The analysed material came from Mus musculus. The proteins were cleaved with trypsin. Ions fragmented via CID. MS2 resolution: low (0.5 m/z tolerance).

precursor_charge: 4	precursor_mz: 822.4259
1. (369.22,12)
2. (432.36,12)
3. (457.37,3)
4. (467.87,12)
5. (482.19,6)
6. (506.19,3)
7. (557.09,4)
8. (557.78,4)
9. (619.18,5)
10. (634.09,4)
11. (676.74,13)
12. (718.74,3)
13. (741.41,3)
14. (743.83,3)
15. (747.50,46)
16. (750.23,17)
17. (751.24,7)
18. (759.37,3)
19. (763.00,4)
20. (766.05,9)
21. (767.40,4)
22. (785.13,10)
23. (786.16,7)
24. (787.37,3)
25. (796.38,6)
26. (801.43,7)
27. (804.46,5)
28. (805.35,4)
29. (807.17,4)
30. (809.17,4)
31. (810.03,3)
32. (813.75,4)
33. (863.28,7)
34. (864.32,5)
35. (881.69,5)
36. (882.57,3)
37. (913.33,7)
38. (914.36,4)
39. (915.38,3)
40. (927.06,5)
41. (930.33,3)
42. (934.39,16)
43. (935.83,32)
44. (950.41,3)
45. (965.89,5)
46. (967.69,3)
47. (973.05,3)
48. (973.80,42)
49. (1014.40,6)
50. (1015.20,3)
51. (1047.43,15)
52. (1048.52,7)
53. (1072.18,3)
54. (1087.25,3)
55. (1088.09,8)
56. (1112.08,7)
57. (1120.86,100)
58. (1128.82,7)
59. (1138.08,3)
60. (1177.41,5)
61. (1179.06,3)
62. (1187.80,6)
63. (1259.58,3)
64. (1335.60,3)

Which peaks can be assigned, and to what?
[(369.22, "y3"), (432.36, "b5++"), (467.87, "b6++"), (482.19, "y4"), (506.19, "b2"), (619.18, "y5"), (676.74, "y17+++"), (747.50, "y19+++"), (750.23, "b4"), (751.24, "b4 M+1"), (785.13, "y20+++"), (863.28, "b5"), (864.32, "b5 M+1"), (881.69, "y14++"), (913.33, "y7"), (914.36, "y7 M+1"), (934.39, "b6"), (935.83, "b22+++"), (950.41, "y15++"), (973.80, "b23+++"), (1014.40, "y17++"), (1047.43, "b7"), (1048.52, "b7 M+1"), (1120.86, "y19++"), (1138.08, "b18++"), (1259.58, "b9")]

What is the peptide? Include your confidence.
1) [+229.1629]-YLPFLALPDGAHNYQEDTVFFHLPPR: 99%

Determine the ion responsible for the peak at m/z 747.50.
Assignment for m/z 747.50: y19+++, i.e. the last 19 residues (PDGAHNYQEDTVFFHLPPR), charge 3+.

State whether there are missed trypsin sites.
It has none.

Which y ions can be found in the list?
y3, y4, y5, y7, y14, y15, y17, y19 and y20.